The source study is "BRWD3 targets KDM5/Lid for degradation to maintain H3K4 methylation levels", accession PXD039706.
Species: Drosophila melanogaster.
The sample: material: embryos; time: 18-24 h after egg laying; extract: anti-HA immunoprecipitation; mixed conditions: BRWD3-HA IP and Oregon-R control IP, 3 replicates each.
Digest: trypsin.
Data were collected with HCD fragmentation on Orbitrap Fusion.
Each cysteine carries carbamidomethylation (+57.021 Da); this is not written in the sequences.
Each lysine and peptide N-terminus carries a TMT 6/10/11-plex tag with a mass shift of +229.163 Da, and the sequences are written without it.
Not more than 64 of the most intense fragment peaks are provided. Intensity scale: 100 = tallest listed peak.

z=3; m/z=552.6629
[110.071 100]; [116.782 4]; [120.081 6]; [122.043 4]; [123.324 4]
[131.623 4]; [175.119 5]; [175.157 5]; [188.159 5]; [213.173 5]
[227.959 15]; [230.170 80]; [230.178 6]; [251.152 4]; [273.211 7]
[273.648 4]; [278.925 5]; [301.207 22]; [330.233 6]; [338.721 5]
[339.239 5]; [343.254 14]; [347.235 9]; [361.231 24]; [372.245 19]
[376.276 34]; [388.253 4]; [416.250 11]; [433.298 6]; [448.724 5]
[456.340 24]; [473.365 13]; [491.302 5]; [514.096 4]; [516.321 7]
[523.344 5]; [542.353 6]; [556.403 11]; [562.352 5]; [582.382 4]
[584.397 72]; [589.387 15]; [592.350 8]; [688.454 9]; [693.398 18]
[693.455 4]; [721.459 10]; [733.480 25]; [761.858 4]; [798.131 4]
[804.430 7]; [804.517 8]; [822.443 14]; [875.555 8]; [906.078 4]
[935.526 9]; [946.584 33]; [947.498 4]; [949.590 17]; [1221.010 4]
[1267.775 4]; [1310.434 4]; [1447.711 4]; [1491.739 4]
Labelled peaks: 376.276 (y(1) +K); 491.302 (y(2) +D); 592.350 (y(3) +T); 693.398 (y(4) +T); 822.443 (y(5) +E); 935.526 (y(6) +L); 343.254 (b(1) +I); 456.340 (b(2) +L); 584.397 (b(3) +Q); 721.459 (b(4) +H); 361.231 (b(4) 2+); 804.430 (y(5)-H2O); 556.403 (a(3)); 251.152 (int(HL)); 110.071 (imm H); 230.170 (cleaved tag)
Best candidate: ILQHLETTDK
Estimated probability: 99%
PTMs: only the fixed ones; Error: +0.5 ppm; Matched intensity: 54%; Taxon: Drosophila melanogaster; Neutral mass: 1654.967 Da